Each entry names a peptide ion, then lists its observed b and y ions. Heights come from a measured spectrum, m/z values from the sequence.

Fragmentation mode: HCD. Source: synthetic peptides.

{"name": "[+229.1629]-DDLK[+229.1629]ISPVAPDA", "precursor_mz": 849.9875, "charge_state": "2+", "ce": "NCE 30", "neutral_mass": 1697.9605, "mzs": [205.082,302.135,345.197,373.172,460.224,565.845,569.293,573.308,614.371,656.325,663.905,699.424,747.950,805.464,930.566,1043.650,1130.682,1239.751,1326.803,1397.840], "intensities": [0.01,0.31,0.03,0.10,0.07,0.18,0.05,0.01,0.03,0.02,0.49,1.00,0.02,0.22,0.02,0.04,0.05,0.01,0.04,0.07], "assignment": ["y2","y3","b1","y4","b2","b6^2","y6","b3","b7^2","y7","b8^2","b9^2","b10^2","b11^2","b4","b5","b6","y10","b8","b9"]}

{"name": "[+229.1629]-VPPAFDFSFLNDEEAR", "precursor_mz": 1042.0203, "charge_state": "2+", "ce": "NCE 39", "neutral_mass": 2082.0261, "mzs": [175.119,246.156,329.239,375.199,426.291,504.241,594.381,619.268,733.311,741.450,745.333,829.378,846.395,856.477,877.905,993.464,1080.496,1227.564,1342.591,1489.659,1560.697,1657.749,1754.802], "intensities": [0.17,0.25,1.00,0.11,0.05,0.43,0.03,0.07,0.09,0.01,0.01,0.04,0.09,0.04,0.30,0.09,0.13,0.25,0.07,0.05,0.05,0.04,0.08], "assignment": ["y1","y2","b1","y3","b2","y4","b4","y5","y6","b5","y12^2","y14^2","y7","b6","y15^2","y8","y9","y10","y11","y12","y13","y14","y15"]}

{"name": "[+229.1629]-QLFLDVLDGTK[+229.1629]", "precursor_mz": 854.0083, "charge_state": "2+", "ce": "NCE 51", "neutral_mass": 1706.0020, "mzs": [358.229,376.276,471.313,477.323,534.345,618.381,649.372,731.465,762.456,846.492], "intensities": [1.00,0.13,0.35,0.04,0.15,0.15,0.02,0.03,0.01,0.15], "assignment": ["b1","y1","b2","y2","y3","b3","y4","b4","y5","b5"]}

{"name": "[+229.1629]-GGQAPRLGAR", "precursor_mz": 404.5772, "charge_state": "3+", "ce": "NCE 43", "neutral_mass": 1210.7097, "mzs": [175.119,246.156,287.192,303.178,335.211,344.213,370.730,398.735,416.262,434.759,463.270,472.272,483.788,543.309,640.362], "intensities": [0.71,0.05,0.15,0.34,0.10,0.65,0.05,0.13,0.46,0.04,0.04,1.00,0.08,0.31,0.03], "assignment": ["y1","y2","b1","y3","y6^2","b2","y7^2","b6^2","y4","y8^2","y9^2","b3","b8^2","b4","b5"]}

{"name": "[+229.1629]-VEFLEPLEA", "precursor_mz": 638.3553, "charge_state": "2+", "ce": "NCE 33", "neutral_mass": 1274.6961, "mzs": [219.098,329.239,332.182,429.234,458.281,605.350,718.434,847.476,944.529,1057.613], "intensities": [0.05,0.03,0.02,0.14,0.06,0.17,0.22,1.00,0.04,0.11], "assignment": ["y2","b1","y3","y4","b2","b3","b4","b5","b6","b7"]}

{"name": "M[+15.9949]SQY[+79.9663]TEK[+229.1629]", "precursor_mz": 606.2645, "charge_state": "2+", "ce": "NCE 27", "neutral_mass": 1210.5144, "mzs": [235.075,363.133,376.276,489.231,505.318,532.747,606.163,606.366,707.211,836.253,849.396,977.454,1064.486], "intensities": [0.28,0.45,0.73,0.91,0.58,0.27,0.26,1.00,0.06,0.05,0.87,0.15,0.13], "assignment": ["b2","b3","y1","y5^2","y2","y6^2","b4","y3","b5","b6","y4","y5","y6"]}

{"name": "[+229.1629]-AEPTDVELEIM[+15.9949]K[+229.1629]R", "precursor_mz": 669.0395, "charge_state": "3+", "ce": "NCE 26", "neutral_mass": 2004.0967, "mzs": [175.119,301.207,396.752,430.250,517.815,631.871,743.377,788.434,842.446,852.956,916.000,971.488,1213.615], "intensities": [0.27,0.09,0.45,0.55,0.45,1.00,0.82,0.55,0.09,0.18,0.36,0.45,0.27], "assignment": ["y1","b1","y4^2","b2","y6^2","y8^2","b5","y11^2","b6","y12^2","b12^2","b7","b9"]}

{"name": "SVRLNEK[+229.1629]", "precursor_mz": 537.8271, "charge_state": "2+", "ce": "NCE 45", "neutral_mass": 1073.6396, "mzs": [187.108,343.209,376.276,444.777,456.293,505.318,570.336,619.361,699.378,732.445], "intensities": [1.00,0.56,0.80,0.11,0.06,0.36,0.12,0.71,0.34,0.49], "assignment": ["b2","b3","y1","y5^2","b4","y2","b5","y3","b6","y4"]}

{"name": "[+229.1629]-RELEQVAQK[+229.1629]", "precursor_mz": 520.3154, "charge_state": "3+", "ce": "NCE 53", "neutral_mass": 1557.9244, "mzs": [193.639,258.161,314.703,376.276,379.224,386.271,443.253,492.787,504.334,515.314,528.306,575.371,628.398,674.440,757.441,885.499,984.568], "intensities": [0.37,0.54,0.13,1.00,0.75,0.27,0.40,0.06,0.31,0.15,0.02,0.33,0.08,0.04,0.38,0.15,0.02], "assignment": ["b1^2","b2^2","b3^2","y1","b4^2","b1","b5^2","b6^2","y2","b2","b7^2","y3","b3","y4","b4","b5","b6"]}